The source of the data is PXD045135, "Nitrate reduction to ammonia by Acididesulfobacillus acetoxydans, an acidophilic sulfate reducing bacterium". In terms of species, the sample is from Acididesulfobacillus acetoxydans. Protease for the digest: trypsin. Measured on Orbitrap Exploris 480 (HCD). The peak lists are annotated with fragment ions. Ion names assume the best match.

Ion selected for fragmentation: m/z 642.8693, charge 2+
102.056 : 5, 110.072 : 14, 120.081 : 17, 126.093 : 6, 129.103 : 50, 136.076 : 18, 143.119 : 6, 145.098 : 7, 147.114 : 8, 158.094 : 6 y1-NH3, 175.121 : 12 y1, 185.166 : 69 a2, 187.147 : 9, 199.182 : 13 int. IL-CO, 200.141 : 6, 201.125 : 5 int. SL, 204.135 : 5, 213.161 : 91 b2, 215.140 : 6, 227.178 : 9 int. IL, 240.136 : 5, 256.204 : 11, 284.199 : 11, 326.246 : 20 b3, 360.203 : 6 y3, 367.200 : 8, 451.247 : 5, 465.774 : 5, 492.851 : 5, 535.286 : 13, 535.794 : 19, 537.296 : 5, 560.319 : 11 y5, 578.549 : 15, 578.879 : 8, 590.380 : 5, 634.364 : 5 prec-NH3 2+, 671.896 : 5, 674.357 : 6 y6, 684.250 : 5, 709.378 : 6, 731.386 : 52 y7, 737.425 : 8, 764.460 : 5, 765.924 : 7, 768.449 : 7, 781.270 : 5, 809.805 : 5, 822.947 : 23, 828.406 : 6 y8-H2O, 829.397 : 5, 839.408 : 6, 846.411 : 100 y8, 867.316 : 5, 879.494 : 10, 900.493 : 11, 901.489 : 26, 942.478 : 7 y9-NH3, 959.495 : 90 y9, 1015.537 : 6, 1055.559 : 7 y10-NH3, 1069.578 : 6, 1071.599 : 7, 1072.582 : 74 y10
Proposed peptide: IVILDGNSLANR (99%)
Bonds covered: 8 of 11
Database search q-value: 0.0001
Protein match: DNA polymerase I (polA, A0A8S0WPX1)
Location: 4-15
Residues whose order the peaks leave open: I1-V2, S8-L9, A10-N11